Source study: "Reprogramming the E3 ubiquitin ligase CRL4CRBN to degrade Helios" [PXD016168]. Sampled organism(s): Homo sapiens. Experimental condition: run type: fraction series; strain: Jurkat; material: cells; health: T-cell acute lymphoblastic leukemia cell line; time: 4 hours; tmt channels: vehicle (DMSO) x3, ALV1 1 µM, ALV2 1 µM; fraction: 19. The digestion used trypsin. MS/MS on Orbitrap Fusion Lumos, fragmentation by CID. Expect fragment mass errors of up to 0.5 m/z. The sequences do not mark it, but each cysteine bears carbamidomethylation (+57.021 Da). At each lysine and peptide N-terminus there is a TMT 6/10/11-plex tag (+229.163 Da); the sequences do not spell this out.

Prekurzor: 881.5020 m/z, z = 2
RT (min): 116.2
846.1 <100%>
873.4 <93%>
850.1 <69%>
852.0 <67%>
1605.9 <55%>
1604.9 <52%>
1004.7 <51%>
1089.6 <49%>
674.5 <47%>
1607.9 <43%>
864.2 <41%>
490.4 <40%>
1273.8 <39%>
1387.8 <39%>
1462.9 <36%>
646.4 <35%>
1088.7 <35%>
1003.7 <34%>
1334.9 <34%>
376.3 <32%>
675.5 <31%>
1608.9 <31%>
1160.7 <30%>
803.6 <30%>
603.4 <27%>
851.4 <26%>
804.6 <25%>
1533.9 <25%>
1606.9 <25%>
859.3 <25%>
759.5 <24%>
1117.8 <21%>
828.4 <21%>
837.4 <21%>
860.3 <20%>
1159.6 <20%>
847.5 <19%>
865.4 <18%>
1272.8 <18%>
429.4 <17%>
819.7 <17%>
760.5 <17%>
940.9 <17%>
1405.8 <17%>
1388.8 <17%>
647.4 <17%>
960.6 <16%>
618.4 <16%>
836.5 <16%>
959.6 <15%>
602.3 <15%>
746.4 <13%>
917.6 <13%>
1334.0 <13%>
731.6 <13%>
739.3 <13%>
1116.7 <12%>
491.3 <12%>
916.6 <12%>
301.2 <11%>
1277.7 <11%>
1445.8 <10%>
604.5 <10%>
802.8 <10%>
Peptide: AQGCISLEALNK
Posterior probability: 99%
Formula: C70[13C]8H134N18[15N]2O23S; Calculated mass: 1760.9861 Da; Precursor error: +1.9 ppm; Matched intensity: 33%; Backbone bonds with an ion: 10 of 11; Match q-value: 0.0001; From protein: DNA polymerase kappa (POLK, Q9UBT6); Residues: 630-641; Protein's organism: Homo sapiens; Precursor neutral mass: 1760.989 Da; Order not fixed by the main ion series: G3-C4
Assigned peaks: b1 at 301.2, y1 at 376.3, b2 at 429.4, y2 at 490.4, y2 13C at 491.3, y3 at 603.4, y3 13C at 604.5, a4 at 618.4, b4 at 646.4, b4 13C at 647.4, y4 at 674.5, y11(2+) at 731.6, b5 at 759.5, y5 at 803.6, b6-H2O at 828.4, prec-NH3(2+) at 873.4, y6 at 916.6, b7 at 959.6, y7 at 1003.7, b8 at 1088.7, y8 at 1116.7, b9 at 1159.6, b10 at 1272.8